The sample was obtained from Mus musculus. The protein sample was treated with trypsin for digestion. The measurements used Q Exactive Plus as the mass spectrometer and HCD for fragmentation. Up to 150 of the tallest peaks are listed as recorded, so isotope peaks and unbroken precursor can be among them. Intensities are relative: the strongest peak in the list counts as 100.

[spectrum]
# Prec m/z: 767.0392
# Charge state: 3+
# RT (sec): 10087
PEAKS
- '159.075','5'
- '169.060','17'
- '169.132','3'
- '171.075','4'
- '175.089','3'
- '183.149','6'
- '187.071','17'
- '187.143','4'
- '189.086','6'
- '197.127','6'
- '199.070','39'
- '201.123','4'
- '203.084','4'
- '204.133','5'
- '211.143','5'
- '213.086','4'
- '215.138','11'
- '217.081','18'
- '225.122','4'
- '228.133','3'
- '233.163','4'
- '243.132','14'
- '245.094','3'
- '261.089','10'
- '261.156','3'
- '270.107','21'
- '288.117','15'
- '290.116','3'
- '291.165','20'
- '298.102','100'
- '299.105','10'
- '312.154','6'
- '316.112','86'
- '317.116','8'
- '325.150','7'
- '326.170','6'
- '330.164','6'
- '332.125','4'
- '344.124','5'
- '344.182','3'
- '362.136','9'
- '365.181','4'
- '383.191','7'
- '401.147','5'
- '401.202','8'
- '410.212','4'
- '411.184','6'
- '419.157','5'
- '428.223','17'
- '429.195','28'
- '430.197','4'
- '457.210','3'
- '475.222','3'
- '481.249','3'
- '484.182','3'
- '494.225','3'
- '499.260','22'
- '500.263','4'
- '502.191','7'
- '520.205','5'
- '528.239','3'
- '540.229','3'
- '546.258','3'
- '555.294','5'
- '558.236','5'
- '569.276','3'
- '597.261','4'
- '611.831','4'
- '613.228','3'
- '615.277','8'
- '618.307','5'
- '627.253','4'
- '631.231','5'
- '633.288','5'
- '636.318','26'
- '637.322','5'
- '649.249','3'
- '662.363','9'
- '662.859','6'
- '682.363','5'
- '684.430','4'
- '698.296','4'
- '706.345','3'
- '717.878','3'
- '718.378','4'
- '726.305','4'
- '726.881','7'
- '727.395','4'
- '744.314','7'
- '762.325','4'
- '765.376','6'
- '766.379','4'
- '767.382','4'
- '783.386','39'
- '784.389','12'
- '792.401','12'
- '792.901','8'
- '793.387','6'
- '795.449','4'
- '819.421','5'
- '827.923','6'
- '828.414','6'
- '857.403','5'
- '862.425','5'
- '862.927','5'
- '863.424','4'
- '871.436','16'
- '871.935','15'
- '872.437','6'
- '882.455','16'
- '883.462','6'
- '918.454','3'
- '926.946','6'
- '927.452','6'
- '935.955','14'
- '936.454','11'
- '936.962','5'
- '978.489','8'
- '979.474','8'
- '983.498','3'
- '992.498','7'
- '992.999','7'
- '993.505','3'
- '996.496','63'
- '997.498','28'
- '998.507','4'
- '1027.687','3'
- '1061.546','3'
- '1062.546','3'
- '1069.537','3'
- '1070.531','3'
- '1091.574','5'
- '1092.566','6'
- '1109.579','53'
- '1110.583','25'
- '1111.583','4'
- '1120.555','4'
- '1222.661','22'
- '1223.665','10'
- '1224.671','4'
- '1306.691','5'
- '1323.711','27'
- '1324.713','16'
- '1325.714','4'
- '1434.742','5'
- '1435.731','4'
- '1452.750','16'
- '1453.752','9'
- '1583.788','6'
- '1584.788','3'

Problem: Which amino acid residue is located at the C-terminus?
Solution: Lysine (K).

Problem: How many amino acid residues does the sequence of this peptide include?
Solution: Length: 21 residues.

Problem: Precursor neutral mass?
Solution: 2298.096 Da, the result of (m/z minus 1.00728) times 3.

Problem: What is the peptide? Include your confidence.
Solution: [Acetyl]-GSELESAMETLINVFHAHSGK
Match probability: 99%

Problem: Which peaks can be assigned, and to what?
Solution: 159.075 a_2, 169.060 b_2-H2O, 175.089 internal-AM-CO, 187.071 b_2, 187.143 internal-TL-CO, 189.086 internal-SE-CO, 197.127 internal-TL-H2O, 199.070 internal-SE-H2O, 203.084 internal-AM, 204.133 y_2, 215.138 internal-TL, 217.081 internal-SE, 225.122 internal-EL-H2O, 228.133 internal-IN, 243.132 internal-EL, 261.089 internal-ME, 288.117 a_3, 290.116 internal-SAM, 291.165 y_3, 298.102 b_3-H2O, 299.105 b_3-H2O M+1, 312.154 internal-SEL-H2O, 316.112 b_3, 317.116 b_3 M+1, 326.170 internal-ETL-H2O, 330.164 internal-SEL, 332.125 internal-AME, 344.124 internal-MET-H2O, 344.182 internal-ETL, 362.136 internal-MET, 383.191 y_7-H2O(2+), 401.202 a_4, 410.212 y_4-H2O, 411.184 b_4-H2O, 419.157 internal-ESAM, 428.223 y_4, 429.195 b_4, 430.197 b_4 M+1, 475.222 internal-METL, 481.249 y_5-H2O, 499.260 y_5, 500.263 y_5 M+1, 540.229 b_5-H2O, 555.294 y_10(2+), 558.236 b_5, 611.831 y_11(2+), 618.307 y_6-H2O, 627.253 b_6-H2O, 636.318 y_6, 637.322 y_6 M+1, 662.363 y_12(2+), 662.859 y_12(2+) M+1, 698.296 b_7-H2O, 717.878 y_13-H2O(2+), 718.378 y_13-H2O(2+) M+1, 726.881 y_13(2+), 765.376 y_7-H2O, 766.379 y_7-H2O M+1, 767.382 y_7-H2O M+2, 783.386 y_7, 784.389 y_7 M+1, 792.401 y_14(2+), 792.901 y_14(2+) M+1, 827.923 y_15(2+), 862.425 y_16-H2O(2+), 862.927 y_16-H2O(2+) M+1, 863.424 y_16-H2O(2+) M+2, 871.436 y_16(2+), 871.935 y_16(2+) M+1, 872.437 y_16(2+) M+2, 882.455 y_8, 883.462 y_8 M+1, 926.946 y_17-H2O(2+), 927.452 y_17-H2O(2+) M+1, 935.955 y_17(2+), 936.454 y_17(2+) M+1, 936.962 y_17(2+) M+2, 978.489 y_9-H2O, 979.474 y_9-NH3, 983.498 y_18-H2O(2+), 992.498 y_18(2+), 992.999 y_18(2+) M+1, 993.505 y_18(2+) M+2, 996.496 y_9, 997.498 y_9 M+1, 998.507 y_9 M+2, 1091.574 y_10-H2O, 1109.579 y_10, 1110.583 y_10 M+1, 1111.583 y_10 M+2, 1222.661 y_11, 1223.665 y_11 M+1, 1224.671 y_11 M+2, 1306.691 y_12-NH3, 1323.711 y_12, 1324.713 y_12 M+1, 1325.714 y_12 M+2, 1434.742 y_13-H2O, 1452.750 y_13, 1453.752 y_13 M+1, 1583.788 y_14, 1584.788 y_14 M+1

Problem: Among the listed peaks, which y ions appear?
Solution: y2, y3, y4, y5, y6, y7, y8, y9, y10, y11, y12, y13, y14, y15, y16, y17 and y18.